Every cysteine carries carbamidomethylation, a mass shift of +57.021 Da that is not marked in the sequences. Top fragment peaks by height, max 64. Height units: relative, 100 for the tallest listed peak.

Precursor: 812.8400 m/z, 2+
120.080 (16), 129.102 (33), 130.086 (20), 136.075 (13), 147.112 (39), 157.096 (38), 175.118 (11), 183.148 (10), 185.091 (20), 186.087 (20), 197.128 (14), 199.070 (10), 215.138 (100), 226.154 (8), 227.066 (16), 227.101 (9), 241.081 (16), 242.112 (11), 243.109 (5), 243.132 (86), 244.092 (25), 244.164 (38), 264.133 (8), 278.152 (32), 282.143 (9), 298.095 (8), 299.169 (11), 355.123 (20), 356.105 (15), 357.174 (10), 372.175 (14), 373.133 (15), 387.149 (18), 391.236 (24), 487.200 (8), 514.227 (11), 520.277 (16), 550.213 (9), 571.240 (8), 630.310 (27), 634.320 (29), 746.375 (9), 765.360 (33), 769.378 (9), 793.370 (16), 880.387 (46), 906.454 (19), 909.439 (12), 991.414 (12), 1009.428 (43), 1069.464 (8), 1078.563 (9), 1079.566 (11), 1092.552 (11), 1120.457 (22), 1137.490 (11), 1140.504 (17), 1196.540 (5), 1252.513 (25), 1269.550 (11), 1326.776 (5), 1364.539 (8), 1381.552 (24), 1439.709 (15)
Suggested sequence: LEEDQEDMNELMK selected as M+1
Assignment confidence: high
Other possibilities: none in contention
Molecular formula: C65H106N16O28S2
Calculated monoisotopic mass: 1622.6804 Da
Share of listed intensity explained: 56%
Bond coverage: 11 of 12
Protein's organism: Homo sapiens
Precursor neutral mass: 1623.665 Da (M+1 peak)
Order not fixed by the main ion series: L1-E2
Peak identities:
ion	m/z
a_2	215.14
b_2	243.13
y_7	880.39
y_8	1009.43
y_1	147.11
y_1-H2O	129.10
y_6	765.36
y_2	278.15
y_5	634.32
y_10	1252.51
internal DQ	244.09
y_3	391.24
y_11	1381.55
y_9-NH3	1120.46
internal EDQ-H2O	355.12
y_1-NH3	130.09
y_4	520.28
internal EDQ	373.13
b_3	372.18
y_8-H2O	991.41
y_9	1137.49
internal NEL	357.17
y_11-NH3	1364.54
b_4	487.20
Probable co-eluting peptide: SPPSYSVLYPSSDPK (2+), giving b_2 185.09, y_2 244.16, b_3 282.14, y_6 630.31, y_7 793.37, y_8 906.45, y_10 1092.55

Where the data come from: Material from Homo sapiens was analysed. Experimental condition: material: glioblastoma cell line cells. Fragmentation | HCD.